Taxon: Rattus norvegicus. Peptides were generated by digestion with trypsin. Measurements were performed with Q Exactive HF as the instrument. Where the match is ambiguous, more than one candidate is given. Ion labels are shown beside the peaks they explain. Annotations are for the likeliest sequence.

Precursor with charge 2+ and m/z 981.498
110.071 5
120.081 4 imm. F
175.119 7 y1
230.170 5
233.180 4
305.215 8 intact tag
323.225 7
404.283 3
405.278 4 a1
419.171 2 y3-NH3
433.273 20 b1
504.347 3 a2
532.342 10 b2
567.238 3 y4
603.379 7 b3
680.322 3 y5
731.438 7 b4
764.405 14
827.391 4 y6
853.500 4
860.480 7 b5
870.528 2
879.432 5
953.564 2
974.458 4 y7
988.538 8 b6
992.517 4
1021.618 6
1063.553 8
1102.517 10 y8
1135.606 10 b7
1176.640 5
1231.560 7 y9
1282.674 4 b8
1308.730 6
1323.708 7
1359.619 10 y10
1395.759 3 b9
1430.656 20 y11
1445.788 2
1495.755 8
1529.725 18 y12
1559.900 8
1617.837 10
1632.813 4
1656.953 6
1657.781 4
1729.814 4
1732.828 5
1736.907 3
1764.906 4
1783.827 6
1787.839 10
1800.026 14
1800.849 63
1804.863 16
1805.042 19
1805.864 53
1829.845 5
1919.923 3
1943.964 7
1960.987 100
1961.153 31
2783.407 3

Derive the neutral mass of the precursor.
That works out to 1960.981 Da: (m/z − 1.00728) × 2.

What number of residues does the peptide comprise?
The peptide is 13 residues long.

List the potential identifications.
(tmtpro)-QVAQEQFFLMC(cam)TR
Estimated confidence: 0.99
Other candidates: none close

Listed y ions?
y1, y4, y5, y6, y7, y8, y9, y10, y11 and y12.

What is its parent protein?
ubiquitinyl hydrolase 1 (Usp9x, A0A0G2K2C7), residues 1335 to 1347.